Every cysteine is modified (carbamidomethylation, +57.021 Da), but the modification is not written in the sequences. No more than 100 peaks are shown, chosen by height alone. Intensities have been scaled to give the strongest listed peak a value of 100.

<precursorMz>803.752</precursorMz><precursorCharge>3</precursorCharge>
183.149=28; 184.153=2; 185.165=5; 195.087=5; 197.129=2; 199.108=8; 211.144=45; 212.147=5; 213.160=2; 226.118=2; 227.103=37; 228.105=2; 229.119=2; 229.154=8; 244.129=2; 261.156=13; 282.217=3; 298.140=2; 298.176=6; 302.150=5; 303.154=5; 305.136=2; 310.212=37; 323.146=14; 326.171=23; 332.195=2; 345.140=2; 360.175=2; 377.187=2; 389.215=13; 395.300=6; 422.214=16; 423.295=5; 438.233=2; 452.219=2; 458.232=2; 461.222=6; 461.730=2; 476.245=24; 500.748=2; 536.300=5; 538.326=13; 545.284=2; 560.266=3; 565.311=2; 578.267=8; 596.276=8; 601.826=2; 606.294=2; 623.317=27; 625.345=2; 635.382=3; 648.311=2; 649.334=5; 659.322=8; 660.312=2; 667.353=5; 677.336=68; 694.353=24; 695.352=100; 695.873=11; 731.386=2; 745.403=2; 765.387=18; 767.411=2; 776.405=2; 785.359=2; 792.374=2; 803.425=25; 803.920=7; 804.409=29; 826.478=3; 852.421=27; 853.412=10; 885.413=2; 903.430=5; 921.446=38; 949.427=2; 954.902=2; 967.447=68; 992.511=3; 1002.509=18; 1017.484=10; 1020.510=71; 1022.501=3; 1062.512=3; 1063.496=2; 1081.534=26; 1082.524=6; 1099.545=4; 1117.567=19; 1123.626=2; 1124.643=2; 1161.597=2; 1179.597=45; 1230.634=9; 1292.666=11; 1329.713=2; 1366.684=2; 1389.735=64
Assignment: GHQVSSVPEVPLVIDSAAFSGANK
Match confidence: 0.99
Mods: none; Molecular formula: C106H169N29O35; Bond coverage: 19 of 23; Taxon: Sordaria macrospora; Precursor neutral mass: 2408.234 Da; Order taken from the database: G1-H2, P8-E9, N23-K24
Fragment annotation: 261.156 y2; 332.195 y3; 389.215 y4; 476.245 y5; 623.317 y6; 694.353 y7; 765.387 y8; 852.421 y9; 967.447 y10; 1179.597 y12; 1292.666 y13; 1389.735 y14; 195.087 b2; 323.146 b3; 422.214 b4; 596.276 b6; 695.352 b7; 921.446 b9; 461.222 b9++; 1020.510 b10; 1117.567 b11; 1230.634 b12; 1329.713 b13; 244.129 y2-NH3; 458.232 y5-H2O; 606.294 y6-NH3; 303.154 y6-H2O++; 949.427 y10-H2O; 1062.512 y11-H2O; 1063.496 y11-NH3; 1161.597 y12-H2O; 305.136 b3-H2O; 578.267 b6-H2O; 677.336 b7-H2O; 903.430 b9-H2O; 452.219 b9-H2O++; 1002.509 b10-H2O; 1099.545 b11-H2O; 667.353 a7; 992.511 a10; 183.149 int PL-CO; 185.165 int LV-CO; 197.129 int VP; 199.108 int PE-CO; 211.144 int PL; 213.160 int LV; 227.103 int PE; 229.119 int EV; 310.212 int VPL; 326.171 int VPE; 345.140 int DSAA; 423.295 int PLVI; 538.326 int PLVID; 184.153 int PL-CO isotope; 212.147 int PL isotope; 228.105 int PE isotope

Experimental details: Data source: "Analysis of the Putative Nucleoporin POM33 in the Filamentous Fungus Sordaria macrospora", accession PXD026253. Biological source: Sordaria macrospora. Recorded for this sample: material: mycelium; medium: biomalt maize medium (BMM), liquid; time: 3 days growth; extract: anti-TagRFP-T pulldown, in-gel tryptic digest. Enzyme used for proteolysis: trypsin. Run on Q Exactive HF. Fragments with a clear isotope pattern were recalculated as singly charged ions.